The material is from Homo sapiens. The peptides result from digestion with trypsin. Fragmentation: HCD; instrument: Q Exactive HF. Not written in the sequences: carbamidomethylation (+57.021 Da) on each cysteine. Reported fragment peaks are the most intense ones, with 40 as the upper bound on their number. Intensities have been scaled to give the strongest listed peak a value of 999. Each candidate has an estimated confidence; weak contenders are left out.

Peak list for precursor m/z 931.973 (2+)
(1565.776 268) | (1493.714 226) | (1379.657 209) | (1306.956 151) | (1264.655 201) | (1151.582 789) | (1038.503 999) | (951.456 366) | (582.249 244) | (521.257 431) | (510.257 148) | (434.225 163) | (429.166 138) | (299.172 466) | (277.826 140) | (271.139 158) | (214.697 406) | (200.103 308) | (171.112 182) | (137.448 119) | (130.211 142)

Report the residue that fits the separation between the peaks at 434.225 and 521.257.
The spacing of 87.032 matches serine (S), whose residue mass is 87.032.

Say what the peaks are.
- 434.23: y4
- 521.26: y5 +S
- 951.46: y9
- 1038.50: y10 +S
- 1151.58: y11 +I
- 1264.66: y12 +I
- 1493.71: y14 +ND
- 171.11: b2 +VA
- 299.17: b3 +Q
- 582.25: b6-NH3
- 200.10: int(AQ)
- 271.14: int(AQA)

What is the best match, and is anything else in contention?
1. VAQANDIISSTEISSAEK: very strong, 99%

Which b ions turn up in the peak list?
b2 and b3.

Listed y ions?
y4, y5, y9, y10, y11, y12 and y14.

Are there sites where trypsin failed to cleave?
Count: 0.

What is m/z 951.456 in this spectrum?
Peak m/z 951.456 -> y9: the last 9 residues (STEISSAEK), charge 1+.